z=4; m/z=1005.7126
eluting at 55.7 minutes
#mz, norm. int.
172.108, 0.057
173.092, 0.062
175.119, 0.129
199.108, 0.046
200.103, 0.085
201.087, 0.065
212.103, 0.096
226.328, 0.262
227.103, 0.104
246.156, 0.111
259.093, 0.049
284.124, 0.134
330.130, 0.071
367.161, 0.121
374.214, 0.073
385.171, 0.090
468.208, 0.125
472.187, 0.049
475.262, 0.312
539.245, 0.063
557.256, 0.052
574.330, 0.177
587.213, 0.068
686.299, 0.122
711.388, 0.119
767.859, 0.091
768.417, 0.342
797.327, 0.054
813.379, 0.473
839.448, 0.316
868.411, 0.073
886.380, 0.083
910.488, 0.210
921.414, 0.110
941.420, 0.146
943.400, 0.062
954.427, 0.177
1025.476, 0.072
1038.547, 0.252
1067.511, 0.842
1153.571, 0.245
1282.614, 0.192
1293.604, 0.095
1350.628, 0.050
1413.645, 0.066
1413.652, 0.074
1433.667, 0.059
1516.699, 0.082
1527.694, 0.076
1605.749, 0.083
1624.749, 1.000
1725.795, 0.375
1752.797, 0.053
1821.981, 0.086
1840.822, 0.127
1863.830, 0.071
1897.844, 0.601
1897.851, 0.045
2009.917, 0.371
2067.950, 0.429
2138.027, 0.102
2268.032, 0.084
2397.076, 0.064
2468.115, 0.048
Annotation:
y15: 1624.749
b10: 1067.511
y18: 1897.844
y20: 2067.950
y16: 1725.795
b20: 2009.917
y7: 768.417
y8: 839.448
y4: 475.262
y10: 1038.547
y11: 1153.571
y9: 910.488
y12: 1282.614
b9: 954.427
y5: 574.330
b18++: 941.420
b3-NH3: 284.124
y1: 175.119
y17: 1840.822
y6: 711.388
y2: 246.156
int PE: 227.103
int PN: 212.103
b12: 1293.604
b15-H2O++: 767.859
int PEGT: 385.171
b2: 200.103
y22: 2268.032
b16-H2O: 1605.749
y14: 1527.694
y13: 1413.652
y3: 374.214
y20-H2O++: 1025.476
int AEE: 330.130
b18-H2O: 1863.830
int PNMED: 587.213
int AE: 201.087
y23: 2397.076
int AT: 173.092
b14-H2O: 1433.667
a2: 172.108
b17: 1752.797
int PEGTTA: 557.256
b13: 1350.628
int EE: 259.093
int PNME: 472.187
y24: 2468.115
int TP: 199.108
Ranking:
1) QATAQSHTEIPEGTTAEEAGIGDTPNMEDQAAGHVTQAR (confidence 0.99)
Modified residues: none
Formula: C163H259N51O66S
Bonds covered: 29 of 38
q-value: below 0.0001
Source protein: Isoform Tau-D of Microtubule-associated protein tau (Mapt, P19332-4)
Organism: Rattus norvegicus
Measured neutral mass: 4018.821 Da
Order not fixed by the main ion series: Q1-A2, T3-E9, P11-E12

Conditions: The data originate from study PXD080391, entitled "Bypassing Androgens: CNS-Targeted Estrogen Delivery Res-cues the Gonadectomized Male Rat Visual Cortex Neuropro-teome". Species: Rattus norvegicus. The sample: strain: Brown Norway; material: visual cortex; treatment: orchiectomy. Protease for the digest: trypsin. Instrument of acquisition: Orbitrap Exploris 480.